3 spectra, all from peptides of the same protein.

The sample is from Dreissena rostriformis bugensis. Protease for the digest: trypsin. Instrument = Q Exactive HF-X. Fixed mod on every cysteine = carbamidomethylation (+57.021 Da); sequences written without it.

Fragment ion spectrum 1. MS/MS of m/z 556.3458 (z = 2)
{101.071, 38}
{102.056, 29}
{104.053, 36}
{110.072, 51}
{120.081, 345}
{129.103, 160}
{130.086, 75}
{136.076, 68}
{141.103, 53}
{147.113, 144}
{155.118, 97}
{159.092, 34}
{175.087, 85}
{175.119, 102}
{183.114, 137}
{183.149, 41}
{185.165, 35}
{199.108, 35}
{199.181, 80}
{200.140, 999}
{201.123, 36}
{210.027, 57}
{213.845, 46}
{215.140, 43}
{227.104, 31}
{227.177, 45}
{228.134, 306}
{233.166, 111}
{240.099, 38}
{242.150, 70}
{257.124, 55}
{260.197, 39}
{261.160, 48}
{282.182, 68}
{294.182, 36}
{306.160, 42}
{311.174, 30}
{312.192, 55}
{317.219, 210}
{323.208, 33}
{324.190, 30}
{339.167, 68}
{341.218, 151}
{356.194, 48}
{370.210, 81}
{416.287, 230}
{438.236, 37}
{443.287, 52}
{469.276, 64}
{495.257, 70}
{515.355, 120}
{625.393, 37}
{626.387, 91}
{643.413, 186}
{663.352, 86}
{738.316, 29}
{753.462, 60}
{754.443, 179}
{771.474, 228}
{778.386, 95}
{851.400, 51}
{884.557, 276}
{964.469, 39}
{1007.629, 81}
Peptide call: NLLQQVVGLK
Probability: 0.99
Fragment ions:
* 101.071 = immonium Q
* 129.103 = y1-18
* 130.086 = y1-17
* 147.113 = y1
* 199.181 = LL-28 internal
* 200.140 = a2
* 227.177 = LL internal
* 228.134 = b2
* 242.150 = LQ internal
* 257.124 = QQ internal
* 260.197 = y2
* 317.219 = y3
* 323.208 = b3-18
* 324.190 = b3-17
* 341.218 = b3
* 356.194 = QQV internal
* 370.210 = LQQ internal
* 416.287 = y4
* 469.276 = b4
* 515.355 = y5
* 626.387 = y6-17
* 643.413 = y6
* 754.443 = y7-17
* 771.474 = y7
* 884.557 = y8

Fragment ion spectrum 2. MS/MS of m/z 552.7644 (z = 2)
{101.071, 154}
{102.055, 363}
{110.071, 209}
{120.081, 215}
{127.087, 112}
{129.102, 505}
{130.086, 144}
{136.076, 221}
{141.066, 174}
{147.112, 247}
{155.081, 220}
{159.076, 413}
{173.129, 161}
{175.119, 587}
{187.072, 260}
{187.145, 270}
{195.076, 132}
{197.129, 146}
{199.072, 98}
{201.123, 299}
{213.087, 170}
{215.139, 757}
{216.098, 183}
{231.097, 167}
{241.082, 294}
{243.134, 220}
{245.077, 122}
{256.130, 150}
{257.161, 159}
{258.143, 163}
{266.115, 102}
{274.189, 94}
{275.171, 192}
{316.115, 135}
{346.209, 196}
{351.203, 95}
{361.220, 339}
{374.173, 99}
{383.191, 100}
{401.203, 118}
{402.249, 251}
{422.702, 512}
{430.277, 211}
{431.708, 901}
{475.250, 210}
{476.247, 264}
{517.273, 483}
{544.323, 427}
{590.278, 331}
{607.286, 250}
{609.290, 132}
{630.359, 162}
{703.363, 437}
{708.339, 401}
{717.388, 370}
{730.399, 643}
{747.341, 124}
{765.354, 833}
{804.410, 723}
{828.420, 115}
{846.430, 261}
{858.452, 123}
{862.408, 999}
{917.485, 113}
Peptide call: EEESLDNIR
Probability: 0.99
Fragment ions:
* 102.055 = a1
* 175.119 = y1
* 231.097 = a2
* 241.082 = b2-18
* 402.249 = y3
* 517.273 = y4
* 630.359 = y5
* 717.388 = y6
* 828.420 = y7-18
* 846.430 = y7

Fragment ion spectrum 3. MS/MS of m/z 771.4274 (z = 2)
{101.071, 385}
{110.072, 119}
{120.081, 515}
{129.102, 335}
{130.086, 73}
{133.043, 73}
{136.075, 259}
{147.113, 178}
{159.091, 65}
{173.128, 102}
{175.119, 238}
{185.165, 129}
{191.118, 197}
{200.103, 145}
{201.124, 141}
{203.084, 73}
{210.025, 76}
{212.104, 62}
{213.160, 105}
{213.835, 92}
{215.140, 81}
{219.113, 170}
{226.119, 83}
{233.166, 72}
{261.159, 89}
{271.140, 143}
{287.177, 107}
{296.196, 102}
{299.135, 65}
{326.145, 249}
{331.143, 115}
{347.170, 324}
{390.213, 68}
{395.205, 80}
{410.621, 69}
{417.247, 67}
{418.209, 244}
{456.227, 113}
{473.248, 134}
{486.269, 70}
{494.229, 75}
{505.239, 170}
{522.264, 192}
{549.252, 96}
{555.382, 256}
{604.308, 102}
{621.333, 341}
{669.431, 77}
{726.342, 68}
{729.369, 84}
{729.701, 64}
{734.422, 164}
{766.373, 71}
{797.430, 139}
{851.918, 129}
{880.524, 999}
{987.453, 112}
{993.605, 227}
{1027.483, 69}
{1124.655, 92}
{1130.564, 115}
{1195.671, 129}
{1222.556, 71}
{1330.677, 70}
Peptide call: FAQAMIPNNPVVIK
Probability: 0.99
Fragment ions:
* 101.071 = immonium Q
* 120.081 = immonium F
* 129.102 = y1-18
* 130.086 = y1-17
* 147.113 = y1
* 191.118 = a2
* 219.113 = b2
* 271.140 = AQA internal
* 296.196 = PVV internal
* 326.145 = PNN internal
* 331.143 = QAM internal
* 347.170 = b3
* 390.213 = a4
* 418.209 = b4
* 456.227 = MIPN internal
* 522.264 = PNNPV internal
* 549.252 = b5
* 555.382 = y5
* 621.333 = PNNPVV internal
* 669.431 = y6
* 880.524 = y8
* 987.453 = b9
* 993.605 = y9
* 1124.655 = y10
* 1195.671 = y11

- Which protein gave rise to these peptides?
  RNA helicase (DPMN_128977, A0A9D4H1T6, Dreissena polymorpha).

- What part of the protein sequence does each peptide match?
  NLLQQVVGLK (15-24), FAQAMIPNNPVVIK (296-309), EEESLDNIR (313-321).

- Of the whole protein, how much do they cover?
  33/493 residues (7%).